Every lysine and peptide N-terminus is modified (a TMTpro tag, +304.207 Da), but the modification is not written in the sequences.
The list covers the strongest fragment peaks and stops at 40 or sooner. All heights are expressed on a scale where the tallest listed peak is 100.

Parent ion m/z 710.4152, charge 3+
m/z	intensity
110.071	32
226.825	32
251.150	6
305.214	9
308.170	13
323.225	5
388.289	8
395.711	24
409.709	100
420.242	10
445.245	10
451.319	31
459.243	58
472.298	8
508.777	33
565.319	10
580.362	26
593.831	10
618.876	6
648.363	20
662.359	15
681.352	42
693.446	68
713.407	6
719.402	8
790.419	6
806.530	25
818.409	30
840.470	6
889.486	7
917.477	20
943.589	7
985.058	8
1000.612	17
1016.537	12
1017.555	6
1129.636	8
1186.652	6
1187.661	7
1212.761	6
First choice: DFNHVVIGHILEK (0.99)
PTMs: only the fixed ones; Elemental formula: C86[13C]14H159N21[15N]4O25; Monoisotopic mass: 2128.2290 Da; Precursor mass error: -2.5 ppm; Explained intensity: 80%; Cleavages seen: 11 of 12; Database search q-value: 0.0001; Protein: Phenylalanine--tRNA ligase beta subunit (pheT, Q6MMJ1); Species: Bdellovibrio bacteriovorus; Stretches of unproven order: F2-N3
Matched peaks: y1 at 451.32 | y2 at 580.36 | y3 at 693.45 | y4 at 806.53 | y5 at 943.59 | y5²⁺ at 472.30 | y6 at 1000.61 | y8 at 1212.76 | b1 at 420.24 | b3 at 681.35 | b4 at 818.41 | b4²⁺ at 409.71 | b5 at 917.48 | b5²⁺ at 459.24 | b6²⁺ at 508.78 | b7 at 1129.64 | b7²⁺ at 565.32 | b8 at 1186.65 | b8²⁺ at 593.83 | b9²⁺ at 662.36 | a4 at 790.42 | a5 at 889.49 | internal HI at 251.15 | internal IGH at 308.17 | immonium H at 110.07 | whole tag at 305.21 | b8 M+1 at 1187.66

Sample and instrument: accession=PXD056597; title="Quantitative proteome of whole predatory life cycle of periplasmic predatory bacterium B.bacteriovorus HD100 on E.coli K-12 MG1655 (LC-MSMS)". The material is from Bdellovibrio bacteriovorus HD100. Proteins were cut into peptides with trypsin. The instrument used was Orbitrap Fusion Lumos.